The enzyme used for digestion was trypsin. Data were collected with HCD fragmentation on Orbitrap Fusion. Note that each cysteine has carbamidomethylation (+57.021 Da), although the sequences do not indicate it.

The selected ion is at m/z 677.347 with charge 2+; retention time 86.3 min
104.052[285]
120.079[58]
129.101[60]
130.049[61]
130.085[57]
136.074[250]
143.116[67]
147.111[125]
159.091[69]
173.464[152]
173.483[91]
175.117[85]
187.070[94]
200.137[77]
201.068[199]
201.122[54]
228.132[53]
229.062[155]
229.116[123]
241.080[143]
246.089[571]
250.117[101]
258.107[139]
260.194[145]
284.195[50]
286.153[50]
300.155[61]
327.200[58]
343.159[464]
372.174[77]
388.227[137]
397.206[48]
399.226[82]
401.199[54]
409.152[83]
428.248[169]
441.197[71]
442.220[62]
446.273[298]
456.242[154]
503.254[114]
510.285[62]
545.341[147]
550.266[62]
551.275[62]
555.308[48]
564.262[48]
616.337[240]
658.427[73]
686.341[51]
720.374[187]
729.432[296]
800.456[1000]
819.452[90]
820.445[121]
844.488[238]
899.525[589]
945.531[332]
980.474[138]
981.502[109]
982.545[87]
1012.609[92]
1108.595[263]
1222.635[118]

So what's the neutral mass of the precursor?
Subtract 1.00728 from the m/z and multiply the result by 2: 1352.679 Da.

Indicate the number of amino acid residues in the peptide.
Peptide length = 11 residues.

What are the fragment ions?
b(2) at 246.089, y(8) at 945.531, y(3) at 446.273, imm(M) at 104.052, y(9) at 1108.595, imm(Y) at 136.074, y(7) at 844.488, b(2)-17 at 229.062, y(4) at 545.341, y(2) at 260.194, y(1) at 147.111, y(10) at 1222.635, b(3) at 409.152, y(5) at 658.427, imm(W) at 159.091, int. DAI at 300.155, y(1)-18 at 129.101, y(1)-17 at 130.085, int. TDAI at 401.199, int. AIV at 284.195

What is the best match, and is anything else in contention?
MNYTDAIVWLK, near certain, 99%
Further peaks fit a co-eluting peptide: LDNLVAILDVNR/2 at m/z 677.89, with y(1) at 175.117, b(2) at 229.116, b(3) at 343.159, y(3) at 388.227, b(4) at 456.242, y(4) at 503.254, b(5) at 555.308, y(5) at 616.337, y(7) at 800.456, y(8) at 899.525, y(9) at 1012.609